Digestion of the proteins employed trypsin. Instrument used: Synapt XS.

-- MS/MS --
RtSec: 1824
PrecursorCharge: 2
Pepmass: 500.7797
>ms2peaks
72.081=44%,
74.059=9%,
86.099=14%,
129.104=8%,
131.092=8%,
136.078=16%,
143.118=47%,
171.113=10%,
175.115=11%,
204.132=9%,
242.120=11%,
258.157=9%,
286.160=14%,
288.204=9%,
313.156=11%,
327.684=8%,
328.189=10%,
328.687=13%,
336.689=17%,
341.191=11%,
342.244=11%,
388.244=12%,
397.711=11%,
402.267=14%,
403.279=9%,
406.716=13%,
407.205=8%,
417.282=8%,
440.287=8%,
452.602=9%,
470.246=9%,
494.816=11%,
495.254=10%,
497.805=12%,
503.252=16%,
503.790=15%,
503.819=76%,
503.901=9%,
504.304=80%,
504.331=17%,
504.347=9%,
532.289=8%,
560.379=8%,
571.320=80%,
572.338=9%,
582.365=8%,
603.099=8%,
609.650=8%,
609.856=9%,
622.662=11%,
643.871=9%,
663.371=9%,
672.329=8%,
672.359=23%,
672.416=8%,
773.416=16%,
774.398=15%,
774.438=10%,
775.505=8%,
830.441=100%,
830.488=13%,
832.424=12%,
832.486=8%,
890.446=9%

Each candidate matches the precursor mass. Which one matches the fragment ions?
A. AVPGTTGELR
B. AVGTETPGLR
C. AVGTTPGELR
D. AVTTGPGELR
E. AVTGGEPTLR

C, namely AVGTTPGELR. Matched b and y ion counts: 3 for A, 6 for B, 8 for C, 5 for D and 5 for E.

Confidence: 0.98
Matched peaks: 830.44 = y8, 571.32 = y5, 143.12 = a2, 72.08 = Imm-V, 672.36 = y6, 336.69 = y6 2+, 773.42 = y7, 286.16 = y5 2+, 86.10 = Imm-L/I, 406.72 = y8-H2O 2+, 171.11 = b2, 288.20 = y2, 74.06 = Imm-T, 327.68 = y6-H2O 2+, 407.21 = y8-NH3 2+